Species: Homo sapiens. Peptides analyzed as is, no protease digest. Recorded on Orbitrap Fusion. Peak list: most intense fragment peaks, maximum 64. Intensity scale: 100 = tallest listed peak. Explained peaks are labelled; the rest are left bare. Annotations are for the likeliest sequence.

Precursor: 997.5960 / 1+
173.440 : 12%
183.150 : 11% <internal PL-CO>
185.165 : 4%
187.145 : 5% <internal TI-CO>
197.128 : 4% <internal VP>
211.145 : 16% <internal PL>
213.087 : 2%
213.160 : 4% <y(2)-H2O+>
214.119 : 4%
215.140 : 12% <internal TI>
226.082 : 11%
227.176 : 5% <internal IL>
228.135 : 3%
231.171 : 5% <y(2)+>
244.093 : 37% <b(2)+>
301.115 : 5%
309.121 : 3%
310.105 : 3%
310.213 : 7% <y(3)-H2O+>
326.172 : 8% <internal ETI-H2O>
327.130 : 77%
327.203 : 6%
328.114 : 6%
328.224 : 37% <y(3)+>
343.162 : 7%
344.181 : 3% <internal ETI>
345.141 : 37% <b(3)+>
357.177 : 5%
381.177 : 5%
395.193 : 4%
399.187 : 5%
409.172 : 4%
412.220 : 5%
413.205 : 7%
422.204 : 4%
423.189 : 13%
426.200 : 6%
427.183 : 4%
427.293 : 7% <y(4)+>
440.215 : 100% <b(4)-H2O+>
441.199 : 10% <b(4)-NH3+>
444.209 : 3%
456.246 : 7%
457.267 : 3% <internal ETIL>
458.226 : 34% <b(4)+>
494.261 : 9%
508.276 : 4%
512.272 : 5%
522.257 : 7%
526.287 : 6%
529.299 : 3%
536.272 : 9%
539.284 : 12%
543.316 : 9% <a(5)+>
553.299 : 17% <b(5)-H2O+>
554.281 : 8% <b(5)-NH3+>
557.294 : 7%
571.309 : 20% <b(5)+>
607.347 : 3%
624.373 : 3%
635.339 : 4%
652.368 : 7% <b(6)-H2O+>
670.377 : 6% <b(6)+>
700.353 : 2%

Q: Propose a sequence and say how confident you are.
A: NETILVPLV
Reliability: firm

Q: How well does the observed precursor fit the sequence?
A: Error +3.2 ppm vs. calculated m/z 997.5928.

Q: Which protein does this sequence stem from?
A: Transmembrane protein 209 (TMEM209, Q96SK2), residues 344 to 352.

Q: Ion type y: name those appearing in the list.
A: y2, y3 and y4.